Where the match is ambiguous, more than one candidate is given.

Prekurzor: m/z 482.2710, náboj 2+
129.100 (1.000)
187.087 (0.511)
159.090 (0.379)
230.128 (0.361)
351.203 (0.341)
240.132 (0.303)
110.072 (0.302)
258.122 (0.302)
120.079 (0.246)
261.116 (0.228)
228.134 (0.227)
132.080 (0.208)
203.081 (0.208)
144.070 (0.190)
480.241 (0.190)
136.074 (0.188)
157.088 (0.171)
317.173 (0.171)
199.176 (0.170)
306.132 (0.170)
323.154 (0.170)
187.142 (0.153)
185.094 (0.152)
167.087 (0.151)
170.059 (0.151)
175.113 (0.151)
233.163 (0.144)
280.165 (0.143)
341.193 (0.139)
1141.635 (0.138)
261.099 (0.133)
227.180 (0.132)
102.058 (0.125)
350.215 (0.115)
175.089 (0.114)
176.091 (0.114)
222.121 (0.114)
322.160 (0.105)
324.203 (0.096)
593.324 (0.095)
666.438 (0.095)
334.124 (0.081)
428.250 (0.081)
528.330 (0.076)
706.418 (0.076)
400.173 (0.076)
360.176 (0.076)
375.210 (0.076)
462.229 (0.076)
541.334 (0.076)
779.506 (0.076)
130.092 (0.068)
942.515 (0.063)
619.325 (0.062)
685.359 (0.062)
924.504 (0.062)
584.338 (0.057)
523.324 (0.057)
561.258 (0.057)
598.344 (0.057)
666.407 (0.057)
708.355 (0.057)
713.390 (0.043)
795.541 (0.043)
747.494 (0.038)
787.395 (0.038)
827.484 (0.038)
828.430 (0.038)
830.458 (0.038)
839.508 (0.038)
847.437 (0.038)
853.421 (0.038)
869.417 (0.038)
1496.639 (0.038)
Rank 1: AWLLEKGF
Confidence in the match: fairly confident, 95%
Elemental formula: C48H70N10O11; Precursor error: +5.1 ppm; Intensity explained: 20%; Backbone bonds with an ion: 4 of 7; From protein: Large ribosomal subunit protein mL49 (MRPL49, Q5EA71); Residues: 159-166; Species: Bos taurus; Observed mass: 962.527 Da
Assigned peaks: 351.203 is y3 | 480.241 is y4 | 593.324 is y5 | 706.418 is y6 | 258.122 is b2 | 462.229 is y4-H2O | 230.128 is a2 | 120.079 is Imm-F | 159.090 is Imm-W

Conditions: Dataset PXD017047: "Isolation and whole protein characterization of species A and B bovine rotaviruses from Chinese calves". The sample was sourced from Bos taurus. The protease here was trypsin. Instrument used: TripleTOF 5600.